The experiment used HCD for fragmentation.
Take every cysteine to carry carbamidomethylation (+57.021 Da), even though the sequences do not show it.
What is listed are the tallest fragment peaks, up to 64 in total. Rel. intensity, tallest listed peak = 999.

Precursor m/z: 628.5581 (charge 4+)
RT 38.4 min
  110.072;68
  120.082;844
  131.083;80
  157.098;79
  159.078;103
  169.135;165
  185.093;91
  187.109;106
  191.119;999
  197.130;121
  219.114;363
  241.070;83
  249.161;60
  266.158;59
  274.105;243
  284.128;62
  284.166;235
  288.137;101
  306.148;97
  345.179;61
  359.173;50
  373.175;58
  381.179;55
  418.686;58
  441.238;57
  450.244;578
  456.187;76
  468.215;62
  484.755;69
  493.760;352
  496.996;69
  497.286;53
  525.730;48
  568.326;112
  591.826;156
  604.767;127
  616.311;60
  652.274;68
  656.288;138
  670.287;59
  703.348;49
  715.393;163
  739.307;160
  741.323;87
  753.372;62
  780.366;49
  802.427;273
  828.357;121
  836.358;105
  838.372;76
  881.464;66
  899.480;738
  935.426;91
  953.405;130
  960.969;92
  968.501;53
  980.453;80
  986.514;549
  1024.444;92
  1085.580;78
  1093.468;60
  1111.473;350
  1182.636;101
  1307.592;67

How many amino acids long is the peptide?
Its length is 25 residues.

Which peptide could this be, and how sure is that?
1) AFSADVSGSHSPGEPVSPSFANVHK (confident)

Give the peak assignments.
a(2) at 191.12, F immonium at 120.08, y(8) at 899.48, y(8)^2 at 450.24, y(9) at 986.51, b(2) at 219.11, y(9)^2 at 493.76, y(7) at 802.43, SAD internal at 274.11, PV-CO internal at 169.14, y(6) at 715.39, y(11)^2 at 591.83, b(14)-H2O^2 at 656.29, PV internal at 197.13, y(5) at 568.33, VS internal at 187.11, SA internal at 159.08, b(3)-H2O at 288.14, y(11) at 1182.64, b(3) at 306.15, y(19)^2 at 960.97, SP internal at 185.09, SA-CO internal at 131.08, SP-CO internal at 157.10, y(10) at 1085.58, y(9)-H2O^2 at 484.76, H immonium at 110.07, y(8)-H2O at 881.46, PGE internal at 284.13, PSFANV internal at 616.31, SADV internal at 373.18, y(8)-H2O^2 at 441.24, PGEP internal at 381.18, y(4) at 497.29, y(9)-H2O at 968.50, b(4)-H2O at 359.17

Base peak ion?
The signal at m/z 191.119 is annotated a(2): the first 2 residues (AF), charge 1+, minus CO.

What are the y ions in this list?
y4, y5, y6, y7, y8, y9, y10, y11 and y19.

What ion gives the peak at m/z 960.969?
m/z 960.969, ion y(19)^2, the last 19 residues (SGSHSPGEPVSPSFANVHK), charge 2+.

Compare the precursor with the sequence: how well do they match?
Calculated m/z 628.5529 implies an error of +8.2 ppm.